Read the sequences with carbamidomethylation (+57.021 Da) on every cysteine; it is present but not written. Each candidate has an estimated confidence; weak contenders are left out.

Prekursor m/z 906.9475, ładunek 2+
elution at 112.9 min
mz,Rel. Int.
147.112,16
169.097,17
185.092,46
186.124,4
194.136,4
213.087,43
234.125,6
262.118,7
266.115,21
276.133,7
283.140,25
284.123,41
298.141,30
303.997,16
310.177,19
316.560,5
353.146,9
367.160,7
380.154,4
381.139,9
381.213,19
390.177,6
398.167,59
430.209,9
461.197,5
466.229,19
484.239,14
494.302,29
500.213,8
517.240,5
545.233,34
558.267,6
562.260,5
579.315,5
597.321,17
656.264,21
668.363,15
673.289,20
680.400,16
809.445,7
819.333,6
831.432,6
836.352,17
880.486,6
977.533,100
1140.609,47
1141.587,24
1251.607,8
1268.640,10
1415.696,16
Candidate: DPANFQYPAESVLAYK, near certain
Modified residues: none | Elemental formula: C84H121N19O26 | Monoisotopic mass: 1811.8730 Da | Precursor error: +4.1 ppm | Matched intensity: 85% | Bonds covered: 13 of 15 | Organism: Homo sapiens | Measured neutral mass: 1811.880 Da
Fragment ions:
147.112,y(1)
310.177,y(2)
381.213,y(3)
494.302,y(4)
680.400,y(6)
809.445,y(7)
880.486,y(8)
977.533,y(9)
1140.609,y(10)
1268.640,y(11)
1415.696,y(12)
213.087,b(2)
284.123,b(3)
398.167,b(4)
545.233,b(5)
673.289,b(6)
836.352,b(7)
1251.607,y(11)-NH3
266.115,b(3)-H2O
380.154,b(4)-H2O
381.139,b(4)-NH3
656.264,b(6)-NH3
819.333,b(7)-NH3
185.092,a(2)
517.240,a(5)
169.097,int. PA
234.125,int. NF-CO
262.118,int. NF
276.133,int. FQ
283.140,int. PAN
298.141,int. PAE
390.177,int. NFQ
430.209,int. PANF
484.239,int. PAESV
558.267,int. PANFQ
597.321,int. PAESVL

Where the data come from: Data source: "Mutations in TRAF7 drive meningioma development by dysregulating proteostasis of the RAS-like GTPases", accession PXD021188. The sample analysed here came from Homo sapiens. enzyme=trypsin. The instrument in this experiment was Q Exactive HF.